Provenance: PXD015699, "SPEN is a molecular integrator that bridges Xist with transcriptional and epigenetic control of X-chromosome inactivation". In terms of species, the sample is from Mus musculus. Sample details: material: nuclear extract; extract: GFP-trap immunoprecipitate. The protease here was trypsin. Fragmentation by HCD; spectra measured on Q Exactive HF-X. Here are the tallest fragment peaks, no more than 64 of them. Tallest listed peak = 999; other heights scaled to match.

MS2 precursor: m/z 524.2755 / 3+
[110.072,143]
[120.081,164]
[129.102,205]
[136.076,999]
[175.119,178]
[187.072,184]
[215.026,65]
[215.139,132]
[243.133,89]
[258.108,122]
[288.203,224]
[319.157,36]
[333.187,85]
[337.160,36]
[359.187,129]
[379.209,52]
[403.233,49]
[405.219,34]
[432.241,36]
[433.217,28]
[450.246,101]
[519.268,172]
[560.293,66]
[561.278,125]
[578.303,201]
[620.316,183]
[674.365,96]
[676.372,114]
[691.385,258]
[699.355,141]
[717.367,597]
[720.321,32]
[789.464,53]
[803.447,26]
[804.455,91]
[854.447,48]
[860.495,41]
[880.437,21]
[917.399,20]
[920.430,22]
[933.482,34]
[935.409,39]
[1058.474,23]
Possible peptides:
1) QLHAQLYPTWSAR [almost certain]
Elemental formula: C72H107N21O19; Calculated mass: 1569.8052 Da; Mass error: -0.3 ppm; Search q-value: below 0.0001; From protein: Transcription factor 7-like 1 (Tcf7l1, Q9Z1J1); Position in protein: 400-412; Species: Mus musculus; Measured neutral mass: 1569.805 Da; Stretches of unproven order: Q1-H3, S11-A12
Interpreted peaks:
immonium Y 136.076
y(6)+ 717.367
b(6)+ 691.385
b(5)+ 578.303
y(5)+ 620.316
y(1)+ 175.119
y(4)+ 519.268
immonium H 110.072
y(6)-H2O+ 699.355
y(6)++ 359.187
b(5)-NH3+ 561.278
b(4)+ 450.246
b(6)-NH3+ 674.365
y(3)+ 333.187
b(5)-H2O+ 560.293
b(3)+ 379.209
b(7)+ 854.447
internal HAQ 337.160
b(4)-H2O+ 432.241
b(8)-H2O+ 933.482
b(4)-NH3+ 433.217
y(7)+ 880.437